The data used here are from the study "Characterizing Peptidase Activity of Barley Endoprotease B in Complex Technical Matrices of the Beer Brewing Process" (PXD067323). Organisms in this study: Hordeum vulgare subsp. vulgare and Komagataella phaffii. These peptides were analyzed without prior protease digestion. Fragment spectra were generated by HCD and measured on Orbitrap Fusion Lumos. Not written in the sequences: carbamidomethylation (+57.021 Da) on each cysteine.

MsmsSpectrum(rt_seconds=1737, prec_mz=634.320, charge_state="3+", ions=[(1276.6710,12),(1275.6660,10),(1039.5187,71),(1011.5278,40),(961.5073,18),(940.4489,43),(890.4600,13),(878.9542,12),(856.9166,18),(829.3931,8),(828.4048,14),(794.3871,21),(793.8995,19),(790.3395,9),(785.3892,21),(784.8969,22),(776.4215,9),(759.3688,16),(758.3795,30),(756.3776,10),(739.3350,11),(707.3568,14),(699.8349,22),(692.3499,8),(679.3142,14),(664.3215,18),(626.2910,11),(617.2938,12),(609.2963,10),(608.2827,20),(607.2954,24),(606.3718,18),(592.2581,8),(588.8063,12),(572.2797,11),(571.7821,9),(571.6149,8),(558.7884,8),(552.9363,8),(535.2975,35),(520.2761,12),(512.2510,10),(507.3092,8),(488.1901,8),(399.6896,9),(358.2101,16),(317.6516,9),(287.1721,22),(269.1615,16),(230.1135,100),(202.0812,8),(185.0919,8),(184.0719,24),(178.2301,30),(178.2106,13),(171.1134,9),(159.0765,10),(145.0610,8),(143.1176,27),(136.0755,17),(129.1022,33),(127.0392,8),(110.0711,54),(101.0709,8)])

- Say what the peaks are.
  y(7) (626.2910); y(11) (940.4489); y(17)++ (758.3795); y(18)++ +A (793.8995); y(20)++ +GI (878.9542); b(2) +GS (145.0610); b(3) +G (202.0812); b(8) (776.4215); b(10) +GG (890.4600); b(11) +A (961.5073); b(14)++ +GTG (588.8063); b(15) +V (1275.6660); b(19)++ (828.4048); b(20)++ +G (856.9166); y(2)-H2O (171.1134); y(7)-H2O (608.2827); y(8)-H2O (707.3568); y(18)-H2O++ (784.8969); y(18)-NH3++ (785.3892); b(3)-H2O (184.0719); internal AGT (230.1135); immonium H (110.0711); b(15) 13C (1276.6710)

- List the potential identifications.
  GSGIAPRHGGAGTGVHDAGGLG - 99%

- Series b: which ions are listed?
  b2, b3, b8, b10, b11, b14, b15, b19 and b20.

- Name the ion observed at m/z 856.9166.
  m/z 856.9166 represents b(20)++, namely the first 20 residues (GSGIAPRHGGAGTGVHDAGG), charge 2+.

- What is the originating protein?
  Dehydrin (Dhn6, Q0GA59, Hordeum vulgare), residues 115 to 136; number of other genes with the same peptide: 2.

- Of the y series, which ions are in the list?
  y7, y11, y17, y18 and y20.